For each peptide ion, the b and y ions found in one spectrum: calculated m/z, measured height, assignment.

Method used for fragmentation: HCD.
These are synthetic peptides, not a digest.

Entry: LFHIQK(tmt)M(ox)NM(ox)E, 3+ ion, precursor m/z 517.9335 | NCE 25
148.060 26 y(1)
261.160 9 b(2)
295.096 26 y(2)
398.219 41 b(3)
409.139 13 y(3)
457.220 6 y(5)(2+)
498.813 42 b(6)(2+)
511.303 13 b(4)
521.249 5 y(6)(2+)
556.174 7 y(4)
572.331 49 b(7)(2+)
577.791 9 y(7)(2+)
629.352 100 b(8)(2+)
639.361 14 b(5)
646.320 27 y(8)(2+)
702.870 42 b(9)(2+)
719.855 16 y(9)(2+)
913.432 2 y(5)
1041.491 1 y(6)

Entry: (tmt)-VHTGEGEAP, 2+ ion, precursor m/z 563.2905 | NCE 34
116.071 28 y(1)
187.108 17 y(2)
312.687 4 b(4)(2+)
329.239 5 b(1)
377.208 21 b(5)(2+)
405.719 31 b(6)(2+)
466.298 14 b(2)
470.240 100 b(7)(2+)
505.759 49 b(8)(2+)
567.345 6 b(3)
624.367 4 b(4)
753.409 8 b(5)
810.431 4 b(6)
939.473 14 b(7)
1010.510 8 b(8)

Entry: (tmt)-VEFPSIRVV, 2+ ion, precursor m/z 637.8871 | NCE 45
118.086 3 y(1)
217.155 9 y(2)
329.239 46 b(1)
373.256 10 y(3)
458.281 100 b(2)
486.340 8 y(4)
529.813 12 b(7)(2+)
573.372 7 y(5)
605.350 92 b(3)
670.425 18 y(6)
702.402 9 b(4)
789.434 43 b(5)
817.493 29 y(7)
902.518 7 b(6)
946.536 15 y(8)

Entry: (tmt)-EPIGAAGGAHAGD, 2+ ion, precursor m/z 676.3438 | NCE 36
191.066 2 y(2)
359.213 36 b(1)
399.162 30 y(4)
456.266 3 b(2)
470.199 3 y(5)
527.221 2 y(6)
545.796 96 b(10)(2+)
569.350 6 b(3)
581.314 38 b(11)(2+)
584.242 5 y(7)
609.825 19 b(12)(2+)
626.371 6 b(4)
655.279 3 y(8)
697.408 19 b(5)
768.445 10 b(6)
783.338 6 y(10)
825.467 6 b(7)
882.488 27 b(8)
953.525 100 b(9)
993.475 15 y(12)

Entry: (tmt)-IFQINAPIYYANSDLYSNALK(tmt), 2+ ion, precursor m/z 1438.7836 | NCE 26
343.254 20 b(1)
376.276 50 y(1)
489.360 17 y(2)
490.323 13 b(2)
560.397 13 y(3)
618.381 30 b(3)
674.440 10 y(4)
731.465 47 b(4)
761.472 21 y(5)
845.508 35 b(5)
916.545 100 b(6)
924.535 10 y(6)
981.015 2 y(15)(2+)
1037.619 26 y(7)
1126.682 20 b(8)
1152.646 4 y(8)
1239.678 9 y(9)
1289.745 9 b(9)
1353.721 8 y(10)
1424.758 13 y(11)
1452.809 9 b(10)
1587.822 5 y(12)
1750.885 2 y(13)
1839.948 3 b(14)
1961.022 8 y(15)

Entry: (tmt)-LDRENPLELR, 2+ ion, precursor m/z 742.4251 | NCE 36
175.119 28 y(1)
288.203 62 y(2)
458.281 18 b(2)
513.788 21 y(8)(2+)
598.827 11 b(8)(2+)
627.382 4 y(5)
741.425 4 y(6)
743.425 100 b(4)
857.468 6 b(5)
870.468 8 y(7)
1026.569 3 y(8)
1067.605 4 b(7)
1196.647 27 b(8)

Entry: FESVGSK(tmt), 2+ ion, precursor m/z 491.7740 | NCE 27
277.118 43 b(2)
310.202 1 y(4)(2+)
353.718 3 y(5)(2+)
364.150 21 b(3)
376.276 11 y(1)
463.219 2 b(4)
463.308 18 y(2)
520.329 100 y(3)
619.398 18 y(4)
706.430 54 y(5)
835.472 1 y(6)

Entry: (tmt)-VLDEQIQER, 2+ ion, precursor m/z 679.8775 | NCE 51
175.119 67 y(1)
304.162 8 y(2)
329.239 51 b(1)
432.220 6 y(3)
442.323 22 b(2)
545.304 4 y(4)
557.350 100 b(3)
673.363 5 y(5)
686.392 27 b(4)
802.405 10 y(6)
814.451 10 b(5)
917.432 1 y(7)